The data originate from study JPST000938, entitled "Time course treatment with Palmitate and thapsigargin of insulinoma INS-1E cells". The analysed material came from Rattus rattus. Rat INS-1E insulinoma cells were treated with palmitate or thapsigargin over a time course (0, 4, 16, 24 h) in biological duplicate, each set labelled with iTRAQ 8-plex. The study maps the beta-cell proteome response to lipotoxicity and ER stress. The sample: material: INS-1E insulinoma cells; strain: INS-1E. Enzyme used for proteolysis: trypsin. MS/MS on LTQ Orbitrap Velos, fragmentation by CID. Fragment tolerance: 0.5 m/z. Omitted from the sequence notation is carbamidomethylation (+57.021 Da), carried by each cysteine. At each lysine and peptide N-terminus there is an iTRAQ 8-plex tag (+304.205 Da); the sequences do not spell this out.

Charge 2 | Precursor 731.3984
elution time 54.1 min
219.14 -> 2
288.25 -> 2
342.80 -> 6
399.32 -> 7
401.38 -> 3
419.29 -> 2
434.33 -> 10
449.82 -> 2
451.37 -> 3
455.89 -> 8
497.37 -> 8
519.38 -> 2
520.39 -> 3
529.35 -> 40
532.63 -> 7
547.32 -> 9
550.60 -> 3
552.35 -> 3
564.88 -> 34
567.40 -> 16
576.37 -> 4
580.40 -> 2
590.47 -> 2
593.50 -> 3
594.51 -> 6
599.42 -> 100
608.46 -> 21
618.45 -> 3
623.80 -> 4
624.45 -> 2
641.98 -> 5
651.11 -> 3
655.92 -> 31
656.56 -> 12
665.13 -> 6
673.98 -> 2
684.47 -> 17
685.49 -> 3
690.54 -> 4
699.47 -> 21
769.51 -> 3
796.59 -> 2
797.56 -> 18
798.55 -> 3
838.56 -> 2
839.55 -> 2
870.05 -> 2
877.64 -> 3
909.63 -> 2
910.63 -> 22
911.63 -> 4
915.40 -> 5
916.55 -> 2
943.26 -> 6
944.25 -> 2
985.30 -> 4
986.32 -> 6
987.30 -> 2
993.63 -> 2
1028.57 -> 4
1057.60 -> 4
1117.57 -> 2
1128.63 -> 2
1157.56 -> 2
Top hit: ELHLLM(+15.99)ASLD
Match confidence: 99%
Modified residues: oxidation on M6
Formula: C57[13C]7H108N15[15N]O20S
Theoretical neutral mass: 1460.7852 Da
Precursor neutral mass: 1460.782 Da
Order not shown by the fragments: L9-D10
Annotated peaks:
599.42: b(8)-H2O(2+)
529.35: b(2)-H2O or b(6)(2+)
564.88: b(7)(2+)
655.92: b(9)-H2O(2+)
910.63: b(5)
608.46: b(8)(2+)
797.56: b(4)
684.47: b(3)
656.56: a(3)
434.33: b(1)
547.32: b(2)
455.89: b(5)(2+)
1057.60: b(6)
911.63: b(5) M+1
1028.57: y(9)
552.35: y(5)
798.55: b(4) M+1
769.51: a(4)
685.49: b(3) M+1
519.38: a(2)